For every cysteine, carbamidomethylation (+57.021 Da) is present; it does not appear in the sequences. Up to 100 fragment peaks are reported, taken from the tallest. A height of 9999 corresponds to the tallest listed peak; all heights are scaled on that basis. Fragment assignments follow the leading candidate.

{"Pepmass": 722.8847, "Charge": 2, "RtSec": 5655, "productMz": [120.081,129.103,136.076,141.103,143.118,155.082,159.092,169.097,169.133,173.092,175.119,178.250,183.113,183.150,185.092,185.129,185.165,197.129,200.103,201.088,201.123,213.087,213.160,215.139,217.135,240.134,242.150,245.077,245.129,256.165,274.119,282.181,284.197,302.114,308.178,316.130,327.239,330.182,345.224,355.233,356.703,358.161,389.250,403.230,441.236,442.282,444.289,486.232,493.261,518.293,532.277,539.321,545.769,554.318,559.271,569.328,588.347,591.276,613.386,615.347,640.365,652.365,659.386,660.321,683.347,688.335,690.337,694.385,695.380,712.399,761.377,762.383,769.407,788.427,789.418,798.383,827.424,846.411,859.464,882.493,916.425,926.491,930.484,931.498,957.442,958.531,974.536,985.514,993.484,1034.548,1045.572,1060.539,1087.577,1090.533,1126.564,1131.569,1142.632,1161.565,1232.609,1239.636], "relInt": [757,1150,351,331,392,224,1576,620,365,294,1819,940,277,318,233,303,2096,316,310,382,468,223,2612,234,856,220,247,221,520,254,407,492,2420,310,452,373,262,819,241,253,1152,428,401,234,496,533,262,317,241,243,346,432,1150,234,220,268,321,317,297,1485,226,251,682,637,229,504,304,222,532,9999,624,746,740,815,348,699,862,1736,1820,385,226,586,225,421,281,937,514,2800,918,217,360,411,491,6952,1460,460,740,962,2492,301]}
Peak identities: 175.119 (y1+); 403.230 (y3+); 532.277 (y4+); 846.411 (y6+); 993.484 (y7+); 1090.533 (y8+); 545.769 (y8++); 1161.565 (y9+); 1232.609 (y10+); 213.160 (b2+); 284.197 (b3+); 355.233 (b4+); 185.165 (a2+); 327.239 (a4+); 240.134 (int. AAP); 256.165 (int. LAA); 358.161 (int. EID); 559.271 (int. PFWQ); 120.081 (Imm-F); 159.092 (Imm-W)
Best hit: VLAAPFWQEIDR [very high]
Mods: none; Monoisotopic mass: 1443.7510 Da; Precursor mass error: +2.6 ppm; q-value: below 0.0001
Apparently also in the isolation window: AEKPITELEDLVDPPETLR (3+, m/z 722.38): 201.088 (b2+); 389.250 (y3+); 518.293 (y4+); 539.321 (b5+); 615.347 (y5+); 640.365 (b6+); 712.399 (y6+); 769.407 (b7+); 827.424 (y7+); 882.493 (b8+); 926.491 (y8+); 1126.564 (b10+)

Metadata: The sample was taken from Moorella thermoacetica ATCC 39073. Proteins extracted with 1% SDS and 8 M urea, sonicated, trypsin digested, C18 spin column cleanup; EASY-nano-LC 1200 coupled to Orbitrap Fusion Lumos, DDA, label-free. Sample details: strain: ATCC 39073. Proteins were digested with trypsin. Spectra were recorded on Orbitrap Fusion Lumos using HCD fragmentation.